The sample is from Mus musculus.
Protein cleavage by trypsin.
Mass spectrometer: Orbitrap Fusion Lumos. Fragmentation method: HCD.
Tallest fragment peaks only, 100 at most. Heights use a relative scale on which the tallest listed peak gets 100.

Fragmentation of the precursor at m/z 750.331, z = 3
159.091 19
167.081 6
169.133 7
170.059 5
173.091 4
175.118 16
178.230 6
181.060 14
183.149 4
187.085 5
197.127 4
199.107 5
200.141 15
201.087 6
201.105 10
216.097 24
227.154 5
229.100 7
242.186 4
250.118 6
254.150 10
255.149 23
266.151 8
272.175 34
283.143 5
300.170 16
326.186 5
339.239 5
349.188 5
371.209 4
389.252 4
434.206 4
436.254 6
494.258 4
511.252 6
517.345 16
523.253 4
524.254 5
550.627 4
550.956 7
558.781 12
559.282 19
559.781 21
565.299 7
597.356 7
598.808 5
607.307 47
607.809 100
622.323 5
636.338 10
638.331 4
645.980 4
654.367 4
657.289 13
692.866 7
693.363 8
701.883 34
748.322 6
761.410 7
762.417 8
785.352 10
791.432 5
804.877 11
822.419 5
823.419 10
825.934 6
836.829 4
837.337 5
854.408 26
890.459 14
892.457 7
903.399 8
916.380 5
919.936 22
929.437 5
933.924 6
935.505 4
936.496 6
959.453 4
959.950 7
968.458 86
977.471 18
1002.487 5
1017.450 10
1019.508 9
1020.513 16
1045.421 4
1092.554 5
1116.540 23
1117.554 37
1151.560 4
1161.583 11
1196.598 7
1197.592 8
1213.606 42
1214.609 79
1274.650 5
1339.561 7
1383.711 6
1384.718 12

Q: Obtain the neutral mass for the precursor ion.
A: Neutral mass = 3 × (m/z − 1.00728) = 2247.971 Da.

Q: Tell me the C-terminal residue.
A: Arginine, symbol R.

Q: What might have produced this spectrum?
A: SQPMVLRGPS(ph)AEMQGYMMR (99%)

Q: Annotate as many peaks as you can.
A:
175.12,y1
216.10,b2
597.36,internal PMVLR
638.33,b6-H2O
657.29,y5
748.32,y13-H3PO4++
785.35,y6
804.88,y14-H3PO4++
854.41,y15-H3PO4++
903.40,y15++
916.38,y7
919.94,y16-H3PO4++
968.46,y17-H3PO4++
1017.45,y17++
1045.42,y8
1339.56,y12-H3PO4

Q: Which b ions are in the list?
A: b2.

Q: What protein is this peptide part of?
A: Ras/Rap GTPase-activating protein SynGAP (Syngap1, F6SEU4), residues 743 to 761.

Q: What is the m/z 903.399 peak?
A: Assignment for m/z 903.399: y15++, i.e. the last 15 residues (VLRGPSAEMQGYMMR), charge 2+.